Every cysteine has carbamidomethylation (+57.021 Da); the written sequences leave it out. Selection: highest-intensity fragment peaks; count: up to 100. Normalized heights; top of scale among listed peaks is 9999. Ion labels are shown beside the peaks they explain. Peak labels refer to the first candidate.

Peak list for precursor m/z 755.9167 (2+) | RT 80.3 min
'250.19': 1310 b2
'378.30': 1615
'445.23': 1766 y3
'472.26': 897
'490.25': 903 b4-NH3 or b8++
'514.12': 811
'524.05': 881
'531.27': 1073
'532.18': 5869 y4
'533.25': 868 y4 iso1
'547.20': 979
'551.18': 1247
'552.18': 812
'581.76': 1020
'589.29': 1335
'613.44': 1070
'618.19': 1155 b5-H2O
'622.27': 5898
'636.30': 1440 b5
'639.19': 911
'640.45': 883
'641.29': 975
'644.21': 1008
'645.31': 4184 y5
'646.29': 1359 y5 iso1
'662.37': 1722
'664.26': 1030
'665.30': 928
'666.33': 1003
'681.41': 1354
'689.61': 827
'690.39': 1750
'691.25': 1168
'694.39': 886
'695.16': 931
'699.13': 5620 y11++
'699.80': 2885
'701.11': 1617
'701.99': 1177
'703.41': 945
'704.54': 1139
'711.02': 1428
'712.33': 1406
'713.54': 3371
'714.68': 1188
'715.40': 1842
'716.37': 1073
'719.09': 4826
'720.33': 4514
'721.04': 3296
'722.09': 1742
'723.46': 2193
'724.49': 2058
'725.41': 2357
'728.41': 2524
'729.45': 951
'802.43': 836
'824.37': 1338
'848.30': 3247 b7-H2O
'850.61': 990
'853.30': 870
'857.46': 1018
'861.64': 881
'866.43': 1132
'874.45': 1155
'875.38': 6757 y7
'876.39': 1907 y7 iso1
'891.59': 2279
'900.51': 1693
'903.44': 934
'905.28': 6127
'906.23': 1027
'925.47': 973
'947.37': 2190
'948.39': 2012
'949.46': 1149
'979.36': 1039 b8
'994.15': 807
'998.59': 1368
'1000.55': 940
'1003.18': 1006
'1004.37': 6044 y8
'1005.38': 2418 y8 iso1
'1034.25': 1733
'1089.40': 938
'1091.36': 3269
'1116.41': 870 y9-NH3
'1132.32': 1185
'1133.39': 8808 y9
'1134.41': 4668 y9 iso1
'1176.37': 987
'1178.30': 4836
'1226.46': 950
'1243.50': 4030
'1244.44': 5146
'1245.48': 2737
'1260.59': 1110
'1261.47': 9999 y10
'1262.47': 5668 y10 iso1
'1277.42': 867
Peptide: LK[Label:13C(6)15N(2)]QEEETLSFIR[Label:13C(6)15N(4)]
Estimated confidence: secure
Modified residues: a heavy SILAC label on K2 and a heavy SILAC label on R12
Formula: C54[13C]12H109N11[15N]6O22
Theoretical neutral mass: 1509.8158 Da
Precursor error: +2.0 ppm
Share of listed intensity explained: 36%
Bond coverage: 8 of 11
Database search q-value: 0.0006
Source protein: Exocyst complex component 7 (EXOC7, Q9UPT5)
Order not fixed by the main ion series: E6-T7, F10-R12

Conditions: Taxon: Homo sapiens. Recorded for this sample: strain: RPE-1; material: cell lysate; extract: GFP nanotrap immunoprecipitation; silac channels: GFP (light), GFP-SNX3 (medium), GFP-SNX12 (heavy). Digestion: trypsin. Instrument: LTQ Orbitrap Velos; fragmentation: CID. Fragment tolerance: 0.5 m/z.